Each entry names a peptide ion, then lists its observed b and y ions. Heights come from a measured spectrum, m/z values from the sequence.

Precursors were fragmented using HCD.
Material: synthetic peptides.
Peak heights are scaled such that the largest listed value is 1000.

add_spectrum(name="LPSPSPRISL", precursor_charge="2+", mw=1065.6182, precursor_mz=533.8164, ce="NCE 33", x=[132.102, 211.144, 219.134, 298.176, 385.232, 428.748, 468.269, 477.274, 585.372, 672.404, 769.457, 856.489, 953.541], relInt=[20, 170, 20, 100, 510, 80, 30, 320, 210, 150, 1000, 680, 180], ann=["y1", "b2", "y2", "b3", "y7²⁺", "y8²⁺", "b9²⁺", "y9²⁺", "y5", "y6", "y7", "y8", "y9"])

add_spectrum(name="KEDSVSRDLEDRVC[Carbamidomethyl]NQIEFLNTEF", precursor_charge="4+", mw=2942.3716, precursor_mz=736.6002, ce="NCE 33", x=[166.086, 258.145, 295.129, 373.172, 396.177, 459.220, 515.762, 563.934, 580.283, 601.948, 637.797, 644.634, 682.329, 725.343, 765.381, 774.366, 802.405, 812.060, 835.404, 845.397, 883.757, 902.418, 917.432, 966.447, 1022.989, 1087.511, 1161.045, 1217.587, 1274.608], relInt=[920, 50, 80, 40, 50, 40, 20, 10, 30, 60, 40, 650, 310, 1000, 120, 220, 20, 40, 30, 20, 20, 100, 30, 300, 170, 670, 380, 120, 40], ann=["y1", "b2", "y2", "b3", "y3", "b8²⁺", "b9²⁺", "b14³⁺", "b10²⁺", "b15³⁺", "b11²⁺", "b16³⁺", "b17³⁺", "b18³⁺", "b13²⁺", "b19³⁺", "b7", "b20³⁺", "y13²⁺", "b14²⁺", "b22³⁺", "b15²⁺", "b8", "b16²⁺", "b17²⁺", "b18²⁺", "b19²⁺", "b20²⁺", "b21²⁺"])

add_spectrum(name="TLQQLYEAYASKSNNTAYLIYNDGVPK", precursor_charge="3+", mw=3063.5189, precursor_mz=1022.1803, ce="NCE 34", x=[147.113, 215.139, 244.166, 343.198, 343.234, 400.255, 453.240, 471.256, 515.282, 584.340, 629.325, 792.389, 856.418, 876.446, 898.963, 905.473, 947.483, 1018.557, 1080.534, 1181.620, 1241.100, 1252.657, 1353.705, 1467.748, 1581.791, 1668.823, 1796.918], relInt=[140, 180, 1000, 160, 20, 140, 40, 150, 50, 110, 100, 210, 20, 30, 10, 140, 30, 90, 10, 90, 10, 80, 40, 20, 10, 30, 10], ann=["y1", "b2", "y2", "b3", "y3", "y4", "y8²⁺", "b4", "y5", "b5", "y6", "y7", "b15²⁺", "b7", "y16²⁺", "y8", "b8", "y9", "b19²⁺", "y10", "y22²⁺", "y11", "y12", "y13", "y14", "y15", "y16"])

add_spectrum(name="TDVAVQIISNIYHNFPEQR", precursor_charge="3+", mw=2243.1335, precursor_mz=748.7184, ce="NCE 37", x=[175.119, 217.082, 303.178, 316.150, 387.187, 432.220, 464.225, 486.256, 529.273, 545.757, 602.299, 614.314, 659.320, 676.341, 702.836, 727.398, 759.378, 790.384, 815.920, 879.950, 927.443, 1090.506, 1203.591, 1317.633, 1404.666, 1517.750, 1630.834], relInt=[240, 980, 500, 1000, 530, 30, 150, 90, 620, 90, 50, 40, 80, 340, 220, 20, 150, 550, 120, 50, 720, 740, 170, 140, 430, 220, 50], ann=["y1", "b2", "y2", "b3", "b4", "y3", "y7²⁺", "b5", "y4", "y8²⁺", "y9²⁺", "b6", "y10²⁺", "y5", "y11²⁺", "b7", "y12²⁺", "y6", "y13²⁺", "y14²⁺", "y7", "y8", "y9", "y10", "y11", "y12", "y13"])

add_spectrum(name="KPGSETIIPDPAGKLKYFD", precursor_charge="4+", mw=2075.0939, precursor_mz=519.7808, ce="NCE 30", x=[134.045, 226.155, 281.113, 300.653, 357.195, 417.552, 444.177, 462.263, 471.258, 499.251, 519.777, 568.303, 572.271, 577.298, 600.299, 625.824, 682.366, 696.380, 713.383, 826.467, 870.472, 941.509, 1038.562, 1153.589], relInt=[30, 20, 70, 10, 10, 130, 20, 20, 30, 40, 1000, 30, 30, 80, 250, 700, 100, 30, 590, 30, 60, 40, 110, 20], ann=["y1", "b2", "y2", "b6²⁺", "b7²⁺", "y11³⁺", "y3", "b9²⁺", "y8²⁺", "b5", "b10²⁺", "b11²⁺", "y4", "y10²⁺", "b6", "y11²⁺", "y12²⁺", "b14²⁺", "b7", "b8", "y7", "y8", "y9", "y10"])

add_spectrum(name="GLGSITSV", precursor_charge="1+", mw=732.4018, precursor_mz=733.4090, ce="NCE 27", x=[171.113, 205.118, 228.134, 306.166, 315.166, 419.250, 428.250, 506.282, 529.298, 563.304, 616.330], relInt=[161, 198, 198, 469, 1000, 198, 494, 49, 395, 136, 210], ann=["b2", "y2", "b3", "y3", "b4", "y4", "b5", "y5", "b6", "y6", "b7"])

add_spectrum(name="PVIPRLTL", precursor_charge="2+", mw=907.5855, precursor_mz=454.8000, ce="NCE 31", x=[132.102, 197.128, 282.187, 310.213, 502.335, 599.388, 712.472, 777.498, 811.540], relInt=[30, 650, 10, 70, 30, 1000, 850, 20, 430], ann=["y1", "b2", "b5²⁺", "b3", "y4", "y5", "y6", "b7", "y7"])

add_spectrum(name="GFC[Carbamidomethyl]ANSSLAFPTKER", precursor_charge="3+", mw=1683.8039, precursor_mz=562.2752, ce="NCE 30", x=[175.119, 205.097, 304.162, 315.682, 365.128, 389.216, 424.735, 481.277, 524.793, 533.304, 568.309, 625.330, 630.357, 660.849, 740.864, 777.425, 848.462, 961.547, 1048.579, 1135.611, 1249.654], relInt=[160, 260, 30, 210, 190, 100, 40, 30, 120, 60, 230, 510, 1000, 740, 960, 440, 530, 190, 130, 90, 70], ann=["y1", "b2", "y2", "y5²⁺", "b3", "y6²⁺", "y7²⁺", "y8²⁺", "y9²⁺", "y4", "y10²⁺", "y11²⁺", "y5", "y12²⁺", "y13²⁺", "y6", "y7", "y8", "y9", "y10", "y11"])

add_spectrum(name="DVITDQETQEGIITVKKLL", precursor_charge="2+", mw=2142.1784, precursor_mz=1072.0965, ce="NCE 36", x=[132.102, 215.103, 245.186, 328.187, 373.281, 429.234, 501.376, 544.261, 600.444, 672.320, 701.492, 800.469, 801.362, 814.576, 902.410, 908.507, 965.049, 984.682, 1113.724, 1159.511, 1216.533, 1241.783, 1342.830, 1471.873], relInt=[10, 1000, 70, 470, 440, 250, 580, 90, 150, 80, 280, 30, 130, 180, 60, 110, 30, 120, 90, 30, 30, 40, 120, 50], ann=["y1", "b2", "y2", "b3", "y3", "b4", "y4", "b5", "y5", "b6", "y6", "y14²⁺", "b7", "y7", "b8", "y16²⁺", "y17²⁺", "y9", "y10", "b10", "b11", "y11", "y12", "y13"])

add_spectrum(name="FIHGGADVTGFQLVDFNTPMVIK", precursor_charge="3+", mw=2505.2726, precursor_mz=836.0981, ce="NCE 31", x=[147.113, 260.197, 359.265, 398.219, 399.201, 449.725, 455.240, 478.235, 490.306, 551.769, 583.299, 587.359, 615.799, 672.341, 688.406, 698.326, 797.394, 802.449, 898.442, 949.518, 955.463, 1064.544, 1102.532, 1163.613, 1230.590, 1276.697, 1343.674, 1442.743], relInt=[280, 340, 150, 210, 50, 80, 90, 110, 50, 120, 130, 880, 210, 160, 270, 280, 450, 250, 280, 450, 1000, 760, 500, 550, 490, 210, 120, 40], ann=["y1", "y2", "y3", "b3", "b8²⁺", "b9²⁺", "b4", "b10²⁺", "y4", "b11²⁺", "b6", "y5", "b12²⁺", "b13²⁺", "y6", "b7", "b8", "y7", "b9", "y8", "b10", "y9", "b11", "y10", "b12", "y11", "b13", "b14"])

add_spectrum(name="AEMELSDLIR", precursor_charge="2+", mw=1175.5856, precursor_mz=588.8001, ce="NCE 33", x=[175.119, 201.087, 288.203, 332.127, 358.719, 401.287, 461.170, 488.760, 516.314, 603.346, 716.430, 845.473, 976.513, 1105.556], relInt=[180, 890, 70, 130, 10, 270, 90, 40, 180, 860, 1000, 710, 720, 10], ann=["y1", "b2", "y2", "b3", "y6²⁺", "y3", "b4", "y8²⁺", "y4", "y5", "y6", "y7", "y8", "y9"])